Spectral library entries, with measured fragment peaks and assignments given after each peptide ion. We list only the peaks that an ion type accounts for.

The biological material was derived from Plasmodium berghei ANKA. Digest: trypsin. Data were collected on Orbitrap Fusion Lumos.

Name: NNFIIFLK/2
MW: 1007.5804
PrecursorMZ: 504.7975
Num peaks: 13
120.081 37 immonium F
129.103 18 y1-18
130.087 17 y1-17
147.113 57 y1
212.067 36 b2-17
229.094 53 b2
260.198 53 y2
374.244 21 internal FII
376.162 23 b3
407.267 49 y3
520.352 100 y4
633.435 59 y5
780.503 69 y6
Probability: 99%

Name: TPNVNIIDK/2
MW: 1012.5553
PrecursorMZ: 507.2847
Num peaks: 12
129.102 43 y1-18
130.087 24 y1-17
147.113 44 y1
199.109 25 b2
262.141 41 y2
375.225 22 y3
425.214 18 internal PNVN
441.250 20 internal NVNI
456.763 100 y8^2
602.351 37 y5
701.424 28 y6
815.467 52 y7
Probability: 99%

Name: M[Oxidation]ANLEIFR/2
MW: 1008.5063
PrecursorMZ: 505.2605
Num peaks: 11
120.081 23 immonium F
155.082 16 b2-64
191.086 57 a2
219.079 30 b2
322.188 29 y2
435.272 41 y3
473.265 24 p-64^2
564.316 44 y4
677.400 45 y5
791.445 100 y6
862.480 31 y7
Probability: 99%

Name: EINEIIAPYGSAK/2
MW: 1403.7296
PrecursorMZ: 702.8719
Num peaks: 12
215.140 30 a2
225.124 19 b2-18
244.094 62 internal NE
339.167 23 b3-18
357.179 34 b3
468.212 29 b4-18
486.220 26 b4
622.323 68 y6
693.360 58 y7
806.445 100 y8
919.527 46 y9
1162.617 20 y11
Probability: 99%